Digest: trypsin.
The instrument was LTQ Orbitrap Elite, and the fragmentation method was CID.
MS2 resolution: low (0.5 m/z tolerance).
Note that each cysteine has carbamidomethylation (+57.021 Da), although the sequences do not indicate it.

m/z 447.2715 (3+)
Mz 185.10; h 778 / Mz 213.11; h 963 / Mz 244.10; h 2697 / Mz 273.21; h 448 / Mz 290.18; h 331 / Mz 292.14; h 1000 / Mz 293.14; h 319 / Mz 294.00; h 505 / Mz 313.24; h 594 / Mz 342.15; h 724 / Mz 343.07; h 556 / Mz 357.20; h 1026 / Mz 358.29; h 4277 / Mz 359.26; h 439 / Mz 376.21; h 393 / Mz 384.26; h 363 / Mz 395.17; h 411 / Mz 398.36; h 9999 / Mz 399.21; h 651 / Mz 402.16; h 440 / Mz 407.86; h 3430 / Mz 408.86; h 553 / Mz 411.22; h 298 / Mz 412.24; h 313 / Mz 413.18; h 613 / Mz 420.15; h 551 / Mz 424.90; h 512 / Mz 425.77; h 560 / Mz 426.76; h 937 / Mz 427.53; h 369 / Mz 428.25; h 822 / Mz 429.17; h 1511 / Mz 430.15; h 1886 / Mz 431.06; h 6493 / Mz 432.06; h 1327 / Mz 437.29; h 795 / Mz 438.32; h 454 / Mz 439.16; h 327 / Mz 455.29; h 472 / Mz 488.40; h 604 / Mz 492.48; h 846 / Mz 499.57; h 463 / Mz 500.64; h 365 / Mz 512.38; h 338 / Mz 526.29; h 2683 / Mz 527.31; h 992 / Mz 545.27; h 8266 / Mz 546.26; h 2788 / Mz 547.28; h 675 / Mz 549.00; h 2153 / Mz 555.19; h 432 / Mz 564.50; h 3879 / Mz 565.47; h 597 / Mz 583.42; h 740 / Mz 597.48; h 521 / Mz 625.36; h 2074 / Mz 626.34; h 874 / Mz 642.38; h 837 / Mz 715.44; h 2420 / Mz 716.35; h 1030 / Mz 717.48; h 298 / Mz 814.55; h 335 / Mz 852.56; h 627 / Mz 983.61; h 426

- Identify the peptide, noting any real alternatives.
  VIEIAVK[+42.0106]GMLPK
Est. probability: 99%

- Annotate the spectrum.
  a2 at 185.10, b2 at 213.11, y2 at 244.10, b6²⁺ at 313.24, b3 at 342.15, y3 at 357.20, y6²⁺ at 358.29, b7²⁺ at 398.36, y7²⁺ at 407.86, b8²⁺ at 426.76, b4-H2O at 437.29, b4 at 455.29, b9²⁺ at 492.48, b5 at 526.29, y5 at 545.27, y5 M+1 at 546.26, b10²⁺ at 549.00, y10²⁺ at 564.50, b6 at 625.36, b6 M+1 at 626.34, y6 at 715.44, y6 M+1 at 716.35, y7 at 814.55, b8 at 852.56, b9 at 983.61

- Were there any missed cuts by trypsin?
  There are none.